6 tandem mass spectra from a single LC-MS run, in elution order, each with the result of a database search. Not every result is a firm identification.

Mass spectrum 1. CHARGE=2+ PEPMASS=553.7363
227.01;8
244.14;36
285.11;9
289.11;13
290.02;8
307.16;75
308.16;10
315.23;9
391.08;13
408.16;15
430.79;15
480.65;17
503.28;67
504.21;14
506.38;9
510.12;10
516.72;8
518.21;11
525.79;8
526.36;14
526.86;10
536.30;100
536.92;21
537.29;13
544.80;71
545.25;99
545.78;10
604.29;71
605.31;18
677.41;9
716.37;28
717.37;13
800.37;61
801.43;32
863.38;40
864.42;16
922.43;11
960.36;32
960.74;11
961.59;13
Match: DQM(+15.99)GRPVC(+57.02)Q
Confidence: 0.99
PTMs: oxidation on M3 and carbamidomethylation on C8; Formula: C42H71N15O16S2; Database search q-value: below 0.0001
Peaks accounted for: 227.01 -> b2-NH3 | 244.14 -> b2 | 289.11 -> y2-H2O | 307.16 -> y2 | 391.08 -> b3 | 503.28 -> y4 | 504.21 -> y4 13C | 544.80 -> prec-H2O^2 | 604.29 -> b5 | 605.31 -> b5 13C | 716.37 -> y6 | 717.37 -> y6 13C | 800.37 -> b7 | 801.43 -> b7 13C | 863.38 -> y7 | 864.42 -> y7 13C | 960.36 -> b8

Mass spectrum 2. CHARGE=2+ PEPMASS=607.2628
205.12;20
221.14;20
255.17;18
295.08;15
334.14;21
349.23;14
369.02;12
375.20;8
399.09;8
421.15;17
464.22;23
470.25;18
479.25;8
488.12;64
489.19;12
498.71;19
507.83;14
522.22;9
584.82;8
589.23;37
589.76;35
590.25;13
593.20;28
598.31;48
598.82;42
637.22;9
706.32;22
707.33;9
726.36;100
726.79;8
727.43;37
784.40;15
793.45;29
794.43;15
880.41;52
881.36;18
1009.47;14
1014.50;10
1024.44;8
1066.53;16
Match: FGESSLEDSDK
Confidence: 0.99
PTMs: none; Formula: C50H76N12O23; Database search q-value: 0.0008
Peaks accounted for: 205.12 -> b2 | 334.14 -> b3 | 349.23 -> y3 | 421.15 -> b4 | 464.22 -> y4 | 593.20 -> y5 | 598.31 -> prec-H2O^2 | 706.32 -> y6 | 707.33 -> y6 13C | 793.45 -> y7 | 794.43 -> y7 13C | 880.41 -> y8 | 881.36 -> y8 13C | 1009.47 -> y9 | 1066.53 -> y10

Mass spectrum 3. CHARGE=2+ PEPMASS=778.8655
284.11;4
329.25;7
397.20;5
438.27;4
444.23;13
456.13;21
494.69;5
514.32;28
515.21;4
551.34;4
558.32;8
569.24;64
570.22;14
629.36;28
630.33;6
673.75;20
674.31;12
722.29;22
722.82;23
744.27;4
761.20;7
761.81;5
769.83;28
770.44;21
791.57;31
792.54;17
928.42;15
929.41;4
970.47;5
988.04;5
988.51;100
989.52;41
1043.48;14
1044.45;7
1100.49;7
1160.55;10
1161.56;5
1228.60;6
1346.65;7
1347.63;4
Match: LPGEGDPFDDGKGPR
Confidence: 0.99
PTMs: none; Formula: C67H101N19O24; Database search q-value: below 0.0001
Peaks accounted for: 329.25 -> y3 | 397.20 -> b4 | 494.69 -> y9^2 | 514.32 -> y5 | 515.21 -> y5 13C | 551.34 -> b6-H2O | 569.24 -> b6 | 570.22 -> b6 13C | 629.36 -> y6 | 630.33 -> y6 13C | 673.75 -> y13^2 | 722.82 -> y14^2 | 744.27 -> y7 | 769.83 -> prec-H2O^2 | 928.42 -> b9 | 929.41 -> b9 13C | 970.47 -> y9-H2O | 988.51 -> y9 | 989.52 -> y9 13C | 1043.48 -> b10 | 1044.45 -> b10 13C | 1100.49 -> b11 | 1160.55 -> y11 | 1161.56 -> y11 13C | 1228.60 -> b12 | 1346.65 -> y13 | 1347.63 -> y13 13C

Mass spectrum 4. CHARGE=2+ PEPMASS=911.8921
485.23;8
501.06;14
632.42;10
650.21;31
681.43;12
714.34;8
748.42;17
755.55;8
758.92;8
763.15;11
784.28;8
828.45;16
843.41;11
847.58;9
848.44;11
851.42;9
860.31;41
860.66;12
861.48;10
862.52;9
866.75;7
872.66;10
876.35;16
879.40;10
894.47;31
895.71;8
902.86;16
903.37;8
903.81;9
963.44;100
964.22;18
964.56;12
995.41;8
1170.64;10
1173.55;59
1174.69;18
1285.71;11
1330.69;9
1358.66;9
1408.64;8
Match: FADMGGAPIPSGC(+57.02)ASDNR
Confidence: 0.60
Not ruled out: none of these [0.40]
Peaks accounted for: 632.42 -> b7-H2O | 650.21 -> b7 | 848.44 -> y8-H2O | 860.31 -> b9 | 902.86 -> prec-H2O^2 | 963.44 -> y9 | 1173.55 -> y11 | 1174.69 -> y11 13C | 1358.66 -> y14

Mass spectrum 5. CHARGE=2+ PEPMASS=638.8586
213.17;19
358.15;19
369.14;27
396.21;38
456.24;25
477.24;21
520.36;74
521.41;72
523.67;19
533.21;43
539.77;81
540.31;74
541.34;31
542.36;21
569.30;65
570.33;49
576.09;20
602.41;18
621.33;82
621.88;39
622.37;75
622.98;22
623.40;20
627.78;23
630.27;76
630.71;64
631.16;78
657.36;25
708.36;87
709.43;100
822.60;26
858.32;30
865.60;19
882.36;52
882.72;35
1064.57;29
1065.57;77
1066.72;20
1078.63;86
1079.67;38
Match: LVNELSTPIYK
Confidence: 0.99
PTMs: none; Formula: C59H97N13O18; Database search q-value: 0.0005
Peaks accounted for: 213.17 -> b2 | 456.24 -> b4 | 520.36 -> y4 | 569.30 -> b5 | 621.33 -> y5 | 708.36 -> y6 | 1064.57 -> y9

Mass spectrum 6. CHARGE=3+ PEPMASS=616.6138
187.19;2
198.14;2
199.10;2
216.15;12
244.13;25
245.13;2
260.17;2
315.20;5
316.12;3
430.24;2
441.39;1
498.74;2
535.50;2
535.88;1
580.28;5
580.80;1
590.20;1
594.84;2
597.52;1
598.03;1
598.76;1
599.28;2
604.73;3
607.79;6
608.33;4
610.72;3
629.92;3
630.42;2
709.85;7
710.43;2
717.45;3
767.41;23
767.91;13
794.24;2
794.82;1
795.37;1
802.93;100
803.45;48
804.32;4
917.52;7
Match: GWADC(+57.02)VYDNHQIELK
Confidence: 0.99
PTMs: carbamidomethylation on C5; Formula: C81H118N22O26S; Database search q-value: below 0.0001
Peaks accounted for: 216.15 -> a2 | 244.13 -> b2 | 260.17 -> y2 | 315.20 -> b3 | 580.28 -> y9^2 | 610.72 -> prec-H2O^3 | 629.92 -> y10^2 | 709.85 -> y11^2 | 767.41 -> y6 | 802.93 -> y13^2

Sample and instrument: The biological source of the sample is Prymnesium parvum. Recorded for this sample: strain: 12B1; material: lyophilized cell pellet; extract: tryptic peptides (urea/SDS lysate). The enzyme used for digestion was trypsin. Note that the data were acquired on Orbitrap Fusion with CID fragmentation. Fragment m/z values are accurate only to about 0.5.